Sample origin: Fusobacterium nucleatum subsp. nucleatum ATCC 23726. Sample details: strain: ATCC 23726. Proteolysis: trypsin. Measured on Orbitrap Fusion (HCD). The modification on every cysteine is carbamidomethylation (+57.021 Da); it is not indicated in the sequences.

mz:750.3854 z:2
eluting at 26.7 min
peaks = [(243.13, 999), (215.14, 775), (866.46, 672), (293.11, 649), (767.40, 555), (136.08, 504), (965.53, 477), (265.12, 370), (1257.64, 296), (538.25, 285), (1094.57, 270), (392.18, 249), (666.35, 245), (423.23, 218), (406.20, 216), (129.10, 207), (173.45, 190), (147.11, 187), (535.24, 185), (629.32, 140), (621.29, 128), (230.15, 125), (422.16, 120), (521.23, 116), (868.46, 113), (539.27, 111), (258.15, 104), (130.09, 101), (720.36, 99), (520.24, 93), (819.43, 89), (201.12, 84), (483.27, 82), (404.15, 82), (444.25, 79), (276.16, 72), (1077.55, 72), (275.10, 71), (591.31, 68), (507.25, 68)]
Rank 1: LEYEVVTKDFEK, confident
Mods: none | Molecular formula: C69H106N14O23 | Monoisotopic mass: 1498.7555 Da | Bonds covered: 10 of 11 | Protein match: Acetate kinase (ackA, D5RD19) | Location: 41-52 | Order not fixed by the main ion series: L1-E2
Fragment ions:
m/z 129.10: y1-18
m/z 130.09: y1-17
m/z 136.08: imm(Y)
m/z 147.11: y1
m/z 201.12: int. VT
m/z 215.14: a2
m/z 230.15: int. TK
m/z 243.13: b2
m/z 258.15: y2-18
m/z 265.12: int. EY-28
m/z 275.10: int. EY-18
m/z 276.16: y2
m/z 293.11: int. EY
m/z 392.18: int. YEV
m/z 404.15: int. EYE-18
m/z 406.20: b3
m/z 422.16: int. EYE
m/z 423.23: y3
m/z 444.25: int. VTKD
m/z 483.27: y8^2+
m/z 507.25: a4
m/z 520.24: y4-18
m/z 535.24: b4
m/z 538.25: y4
m/z 629.32: y10^2+
m/z 666.35: y5
m/z 767.40: y6
m/z 866.46: y7
m/z 965.53: y8
m/z 1077.55: b9
m/z 1094.57: y9
m/z 1257.64: y10